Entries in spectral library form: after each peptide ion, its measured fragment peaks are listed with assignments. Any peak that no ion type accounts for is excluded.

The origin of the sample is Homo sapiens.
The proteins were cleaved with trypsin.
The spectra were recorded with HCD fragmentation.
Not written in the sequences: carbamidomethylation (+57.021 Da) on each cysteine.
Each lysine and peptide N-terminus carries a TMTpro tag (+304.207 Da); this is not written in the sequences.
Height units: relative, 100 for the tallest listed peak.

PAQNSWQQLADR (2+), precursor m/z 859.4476
(159.092,14) Imm-W
(175.119,100) y1
(305.215,34) intact tag
(473.306,20) b2
(601.364,17) b3
(715.405,16) b4
(802.440,23) b5
(850.940,15) precursor-NH3(2+)
(916.460,15) y7
(988.515,19) b6
(1003.493,21) y8
(1116.579,13) b7
(1117.537,26) y9
(1227.574,16) y10-H2O
(1245.602,16) y10
(1316.627,12) y11
Confidence: 0.99

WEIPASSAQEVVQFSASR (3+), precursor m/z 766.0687
(120.081,11) Imm-F
(141.102,9) int(PA-CO)
(169.097,15) int(PA)
(175.119,15) y1
(200.103,5) int(AQ)
(228.134,7) int(VQ)
(238.118,10) int(PAS-H2O)
(256.129,6) int(PAS)
(258.108,8) int(QE)
(305.215,8) intact tag
(333.188,6) y3
(420.219,10) y4
(491.294,11) b1
(542.255,5) int(PASSAQ)
(567.288,18) y5
(620.336,64) b2
(678.318,5) y6-NH3
(695.344,21) y6
(705.426,11) a3
(733.420,100) b3
(794.412,30) y7
(893.482,25) y8
(901.511,11) b5
(988.538,5) b6
(1022.524,19) y9
(1133.557,6) y10-NH3
(1146.610,6) b8
(1150.582,16) y10
(1221.616,5) y11
Confidence: 0.99

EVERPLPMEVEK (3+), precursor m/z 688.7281
(305.216,95) intact tag
(434.259,45) b1
(451.321,100) y1
(533.327,30) b2
(580.364,43) y2
(693.375,36) b9(2+)
(801.444,53) b4-NH3
(808.467,33) y4
(1011.584,27) b6-NH3
(1036.569,55) y6
(1385.745,28) b9
Confidence: 0.99